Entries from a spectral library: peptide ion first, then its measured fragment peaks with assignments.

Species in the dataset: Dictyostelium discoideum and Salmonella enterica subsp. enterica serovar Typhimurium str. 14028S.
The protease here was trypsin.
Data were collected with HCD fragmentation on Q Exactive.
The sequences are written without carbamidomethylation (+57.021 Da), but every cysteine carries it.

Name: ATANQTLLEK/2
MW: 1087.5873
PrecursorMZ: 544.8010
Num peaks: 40
100.076 360
101.071 241 immonium Q
102.055 216 immonium E
127.087 234
129.102 999 y1-H2O
130.086 337 y1-NH3
136.075 534
143.117 173
145.097 748 a2
147.112 710 y1
155.081 536 b2-H2O
158.092 172
173.092 710 b2
173.127 677
175.118 378
181.096 175
185.164 171
187.071 244
187.143 161 internal-TL-CO
197.128 198 internal-TL-H2O
201.122 485
204.134 253
215.138 238 internal-TL
223.107 295
226.118 383 b3-H2O
258.144 322 y2-H2O
276.154 172 y2
389.239 340 y3
502.320 192 y4
603.369 382 y5
617.314 236
618.324 343
688.344 199
714.394 160 y6-NH3
731.423 278 y6
773.358 209
845.466 606 y7
888.424 160
916.503 740 y8
917.518 248
Probability: 0.99

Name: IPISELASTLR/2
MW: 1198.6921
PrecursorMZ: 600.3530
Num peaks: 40
102.055 200 immonium E
120.081 376
129.102 278
135.080 259
136.076 252
143.117 345
147.112 208
165.075 259
171.113 153
175.119 272 y1
183.149 643 a2
211.144 547 b2
213.087 129
226.081 170
228.133 147
243.109 345
257.112 259
299.146 78
310.175 194
356.185 148
371.241 104 y3-H2O
500.278 78
543.259 79
543.812 478 y10++
547.317 161 y5
560.315 430
568.318 289
660.396 170 y6
673.398 859
698.413 218
786.485 392
787.474 198
826.464 202
876.477 999 y8
914.537 82
988.453 151
989.563 355 y9
990.551 143
1028.579 78
1086.594 80
Probability: 0.99

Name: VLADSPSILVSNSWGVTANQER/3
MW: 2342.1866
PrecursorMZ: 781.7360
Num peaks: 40
110.071 49
119.049 99
120.080 278
129.102 101
130.065 175
133.060 105
136.075 145
143.117 81
147.112 78
159.091 673 immonium W
173.128 46 internal-SI-CO
175.118 221 y1
185.164 598 a2
199.180 94
201.122 82 internal-SI
202.082 114 internal-SN
213.159 474 b2
233.163 47
244.165 167
289.112 82 internal-SNS
379.159 120
411.258 46 internal-PSIL
432.220 65 y3
486.254 48 b5
510.325 78 internal-PSILV
522.162 116
546.260 246 y4
617.299 281 y5
684.355 47
718.344 778 y6
765.401 73
783.423 170 b8
817.413 225 y7
874.434 999 y8
896.497 85 b9
911.467 94
1060.514 257 y9
1061.502 102
1147.524 126
1348.620 146 y12
Probability: 0.99

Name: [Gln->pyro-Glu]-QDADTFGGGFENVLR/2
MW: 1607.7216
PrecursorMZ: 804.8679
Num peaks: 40
105.382 29
105.390 37
120.080 113 immonium F
136.075 45
175.118 185 y1
189.086 25 internal-DT-CO
199.070 47 a2
217.081 107 internal-DT
221.128 70
252.096 38
270.107 142 a3
288.116 50 internal-ADT
288.202 160 y2
298.102 116 b3
318.143 27
349.112 25
367.123 60
387.269 50 y3
413.129 88 b4
432.148 48
450.161 27
460.142 28
468.170 39
470.148 28
478.153 68
496.165 388 b5-H2O
501.312 130 y4
514.176 378 b5
597.228 51
615.237 101
630.355 108 y5
643.232 66 b6-H2O
718.267 37 b7
777.426 72 y6
834.445 149 y7
891.464 285 y8
931.456 39 y9-NH3
948.485 999 y9
1095.553 351 y10
1196.597 30 y11
Probability: 0.99